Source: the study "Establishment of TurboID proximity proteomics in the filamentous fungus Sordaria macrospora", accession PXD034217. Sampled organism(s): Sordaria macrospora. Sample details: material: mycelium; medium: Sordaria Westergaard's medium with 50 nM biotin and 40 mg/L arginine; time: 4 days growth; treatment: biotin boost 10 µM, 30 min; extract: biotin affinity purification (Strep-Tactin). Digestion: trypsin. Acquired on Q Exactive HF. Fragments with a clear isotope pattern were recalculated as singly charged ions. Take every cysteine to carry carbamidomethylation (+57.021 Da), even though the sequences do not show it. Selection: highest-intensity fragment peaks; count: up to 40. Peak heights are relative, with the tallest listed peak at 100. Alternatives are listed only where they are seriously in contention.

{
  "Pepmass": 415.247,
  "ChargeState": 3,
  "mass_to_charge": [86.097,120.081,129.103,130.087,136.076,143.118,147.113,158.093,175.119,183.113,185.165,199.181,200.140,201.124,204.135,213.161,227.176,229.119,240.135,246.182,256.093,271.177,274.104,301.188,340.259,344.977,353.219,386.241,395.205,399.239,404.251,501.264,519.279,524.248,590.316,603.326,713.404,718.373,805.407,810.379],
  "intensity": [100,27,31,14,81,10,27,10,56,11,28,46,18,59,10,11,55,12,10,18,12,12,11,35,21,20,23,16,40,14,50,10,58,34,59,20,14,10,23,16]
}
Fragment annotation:
| m/z | ion |
|---|---|
| 86.097 | immonium L/I |
| 129.103 | y1-H2O+ |
| 130.087 | y1-NH3+ |
| 147.113 | y1+ |
| 183.113 | internal TV-H2O |
| 185.165 | internal LV-CO |
| 199.181 | a2+ |
| 201.124 | internal TV |
| 213.161 | internal LV |
| 227.176 | b2+ |
| 246.182 | y2+ |
| 256.093 | internal DGT-H2O |
| 274.104 | internal DGT |
| 340.259 | b3+ |
| 386.241 | y4-H2O+ |
| 404.251 | y4+ |
| 501.264 | y5-H2O+ |
| 519.279 | y5+ |
| 590.316 | y6+ |
| 718.373 | y8+ |
| 805.407 | y9+ |
Best candidate: ILLVSGAADGTVK
Match probability: 0.99
Also possible: none found
Modifications: none
Elemental formula: C55H98N14O18
Intensity explained: 59%
Bonds covered: 9 of 12
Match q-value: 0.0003
Protein: PRO11 (pro11, A0A8S8ZGG8)
Observed mass: 1242.719 Da